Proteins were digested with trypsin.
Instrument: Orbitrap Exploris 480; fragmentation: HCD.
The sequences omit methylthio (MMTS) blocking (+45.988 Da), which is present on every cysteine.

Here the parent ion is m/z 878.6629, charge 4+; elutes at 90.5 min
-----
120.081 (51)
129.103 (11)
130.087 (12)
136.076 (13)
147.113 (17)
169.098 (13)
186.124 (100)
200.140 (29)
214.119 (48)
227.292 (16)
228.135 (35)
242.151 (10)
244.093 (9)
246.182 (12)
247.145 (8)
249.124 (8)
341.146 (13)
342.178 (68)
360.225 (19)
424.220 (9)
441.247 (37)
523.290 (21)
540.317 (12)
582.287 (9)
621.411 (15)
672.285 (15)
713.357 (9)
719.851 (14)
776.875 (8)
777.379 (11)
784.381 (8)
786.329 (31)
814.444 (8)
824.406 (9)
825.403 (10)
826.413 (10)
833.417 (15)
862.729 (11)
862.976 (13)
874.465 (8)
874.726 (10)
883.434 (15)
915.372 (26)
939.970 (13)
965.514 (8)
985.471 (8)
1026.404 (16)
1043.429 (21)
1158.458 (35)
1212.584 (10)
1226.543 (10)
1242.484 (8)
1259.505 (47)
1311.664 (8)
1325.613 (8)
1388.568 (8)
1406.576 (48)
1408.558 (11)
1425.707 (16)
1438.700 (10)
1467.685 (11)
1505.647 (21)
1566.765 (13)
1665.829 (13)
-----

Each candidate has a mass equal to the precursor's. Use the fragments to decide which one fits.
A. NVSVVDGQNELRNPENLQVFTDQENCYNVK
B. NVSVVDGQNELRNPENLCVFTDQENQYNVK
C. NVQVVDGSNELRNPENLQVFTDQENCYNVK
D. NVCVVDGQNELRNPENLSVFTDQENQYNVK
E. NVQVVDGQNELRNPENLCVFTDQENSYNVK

C, peptide NVQVVDGSNELRNPENLQVFTDQENCYNVK. Number of matched b and y ions: 19 for A, 11 for B, 22 for C, 5 for D and 8 for E.

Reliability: 0.99
Fragment annotation: 120.081 is imm(F) | 129.103 is y1-H2O | 130.087 is y1-NH3 | 136.076 is imm(Y) | 147.113 is y1 | 186.124 is a2 | 200.140 is internal VQ-CO | 214.119 is b2 | 228.135 is internal VQ | 242.151 is internal LQ | 244.093 is internal NE | 246.182 is y2 | 247.145 is internal VF | 249.124 is internal FT | 341.146 is internal NPE | 342.178 is b3 | 360.225 is y3 | 424.220 is b4-NH3 | 441.247 is b4 | 523.290 is y4 | 540.317 is b5 | 582.287 is internal PENLQ | 672.285 is y5 | 713.357 is b13²⁺ | 786.329 is y6 | 826.413 is b15²⁺ | 883.434 is b16²⁺ | 915.372 is y7 | 939.970 is b17²⁺ | 1026.404 is y8-NH3 | 1043.429 is y8 | 1158.458 is y9 | 1242.484 is y10-NH3 | 1259.505 is y10 | 1311.664 is b12 | 1388.568 is y11-H2O | 1406.576 is y11 | 1425.707 is b13 | 1505.647 is y12